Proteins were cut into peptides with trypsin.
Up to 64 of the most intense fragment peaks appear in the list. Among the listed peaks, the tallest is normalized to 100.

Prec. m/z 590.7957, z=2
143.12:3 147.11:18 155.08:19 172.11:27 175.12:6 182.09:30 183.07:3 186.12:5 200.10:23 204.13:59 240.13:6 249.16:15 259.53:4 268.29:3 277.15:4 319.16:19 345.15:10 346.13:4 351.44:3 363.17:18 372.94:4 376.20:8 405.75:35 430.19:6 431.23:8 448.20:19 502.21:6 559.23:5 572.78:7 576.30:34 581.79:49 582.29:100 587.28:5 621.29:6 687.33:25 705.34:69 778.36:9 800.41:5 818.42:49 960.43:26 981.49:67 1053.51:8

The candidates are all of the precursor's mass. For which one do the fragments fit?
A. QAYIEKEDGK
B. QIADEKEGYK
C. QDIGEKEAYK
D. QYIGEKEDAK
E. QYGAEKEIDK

Selected: A, QAYIEKEDGK.

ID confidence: near certain
Assigned peaks:
147.11	y1 +K
204.13	y2 +G
319.16	y3 +D
448.20	y4 +E
576.30	y5 +K
705.34	y6 +E
818.42	y7 +I
981.49	y8 +Y
200.10	b2 +QA
363.17	b3 +Y
186.12	y2-H2O
430.19	y4-H2O
687.33	y6-H2O
800.41	y7-H2O
182.09	b2-H2O
345.15	b3-H2O
346.13	b3-NH3
587.28	b5-H2O
960.43	b8-NH3
172.11	a2
581.79	parent-H2O^2
582.29	parent-NH3^2
249.16	int. YI-CO
277.15	int. YI
502.21	int. EKED